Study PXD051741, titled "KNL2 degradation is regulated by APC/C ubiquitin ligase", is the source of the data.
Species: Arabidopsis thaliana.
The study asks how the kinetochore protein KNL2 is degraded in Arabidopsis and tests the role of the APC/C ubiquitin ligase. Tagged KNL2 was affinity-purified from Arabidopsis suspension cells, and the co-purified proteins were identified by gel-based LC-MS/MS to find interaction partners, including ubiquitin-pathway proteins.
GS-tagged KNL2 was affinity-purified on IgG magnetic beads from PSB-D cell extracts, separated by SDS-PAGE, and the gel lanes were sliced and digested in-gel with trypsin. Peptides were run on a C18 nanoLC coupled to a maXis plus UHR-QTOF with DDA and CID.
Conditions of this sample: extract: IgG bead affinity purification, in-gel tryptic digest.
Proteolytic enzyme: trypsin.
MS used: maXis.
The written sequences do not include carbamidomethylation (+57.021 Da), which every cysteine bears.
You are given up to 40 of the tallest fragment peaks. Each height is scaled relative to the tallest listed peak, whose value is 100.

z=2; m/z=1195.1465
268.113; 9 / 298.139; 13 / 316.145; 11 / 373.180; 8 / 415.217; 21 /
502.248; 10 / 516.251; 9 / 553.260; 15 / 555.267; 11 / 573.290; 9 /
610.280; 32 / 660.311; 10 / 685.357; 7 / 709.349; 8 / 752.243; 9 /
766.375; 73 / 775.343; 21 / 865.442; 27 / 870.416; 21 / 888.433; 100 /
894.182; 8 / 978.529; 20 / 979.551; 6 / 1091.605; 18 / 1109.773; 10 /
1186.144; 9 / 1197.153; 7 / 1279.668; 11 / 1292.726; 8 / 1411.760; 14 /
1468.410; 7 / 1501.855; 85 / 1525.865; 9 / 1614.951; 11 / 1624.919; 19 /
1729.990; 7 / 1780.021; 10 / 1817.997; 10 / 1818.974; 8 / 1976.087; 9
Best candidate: DSIVSASDLPLSILIVGVGGADYK
Conf.: 0.99
Chemical formula: C107H177N25O36; Explained intensity: 78%; Backbone bonds with an ion: 14 of 23; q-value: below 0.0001; Precursor neutral mass: 2388.278 Da; Residues the ladder does not order: D1-I3, P10-I13, G20-K24
What each peak is:
298.139	b3-H2O
316.145	b3
415.217	b4
502.248	b5
553.260	y5
555.267	b6-H2O
573.290	b6
610.280	y6
660.311	b7
709.349	y7
766.375	y8
775.343	b8
865.442	y9
870.416	b9-H2O
888.433	b9
978.529	y10
1091.605	y11
1186.144	precursor-H2O²⁺
1411.760	b14
1501.855	y15
1614.951	y16
1729.990	y17
1780.021	b18